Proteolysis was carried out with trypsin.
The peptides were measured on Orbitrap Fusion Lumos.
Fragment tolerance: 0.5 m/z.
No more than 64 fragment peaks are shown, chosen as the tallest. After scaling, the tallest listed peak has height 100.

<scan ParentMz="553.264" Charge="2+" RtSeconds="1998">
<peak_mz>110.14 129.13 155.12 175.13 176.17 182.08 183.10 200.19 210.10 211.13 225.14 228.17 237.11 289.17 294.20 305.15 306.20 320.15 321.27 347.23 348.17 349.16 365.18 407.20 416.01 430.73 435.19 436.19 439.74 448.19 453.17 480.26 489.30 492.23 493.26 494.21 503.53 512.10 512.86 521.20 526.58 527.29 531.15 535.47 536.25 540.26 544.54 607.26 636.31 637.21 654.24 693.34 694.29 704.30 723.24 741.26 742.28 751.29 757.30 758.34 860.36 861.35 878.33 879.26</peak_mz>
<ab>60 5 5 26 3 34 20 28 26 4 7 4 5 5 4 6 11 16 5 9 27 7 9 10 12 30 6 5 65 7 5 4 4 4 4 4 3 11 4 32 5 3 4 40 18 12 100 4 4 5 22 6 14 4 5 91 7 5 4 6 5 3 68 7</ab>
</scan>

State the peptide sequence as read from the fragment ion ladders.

Taking the precursor at m/z 553.264 with its charge of 2+, we get a neutral mass of 1104.513 Da.

y fragments, read from the C-terminus, starting with one water and one proton (19.018):
y1 175.13: +156.11 = R
y2 306.20: +131.07 = M
y3 453.17: +146.97 = F
y4 540.26: +87.09 = S
y5 654.24: +113.98 = N
y6 741.26: +87.02 = S
y7 878.33: +137.07 = H
Step from the last y ion to MH+: 227.19 = a mass that would fit A + R, or K/Q + V, or L/I + N

b-ion series, N-terminus onward, starting at 1.007 (a proton):
b2 228.17: +227.16 = a mass that would fit A + R, or K/Q + V, or L/I + N
b3 365.18: +137.01 = H

Combined: <227.16>HSNSFMR. These steps give only the mass of each gap.

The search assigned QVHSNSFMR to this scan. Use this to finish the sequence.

- QV: calculated 227.127, observed 227.16
Peptide mass: 1104.513 Da (calculated).

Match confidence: 0.99
Peak identities: {"y1": 175.13, "y2": 306.20, "y3": 453.17, "y4": 540.26, "y5": 654.24, "y6": 741.26, "y7": 878.33, "y7²⁺": 439.74, "y8²⁺": 489.30, "b2": 228.17, "b3": 365.18, "y2-NH3": 289.17, "y5-NH3": 637.21, "y6-H2O": 723.24, "y7-H2O": 860.36, "y7-H2O²⁺": 430.73, "b2-H2O": 210.10, "b3-H2O": 347.23, "b3-NH3": 348.17, "a2": 200.19, "p-H2O²⁺": 544.54, "imm(H)": 110.14, "y6 isotope": 742.28, "y7 isotope": 879.26}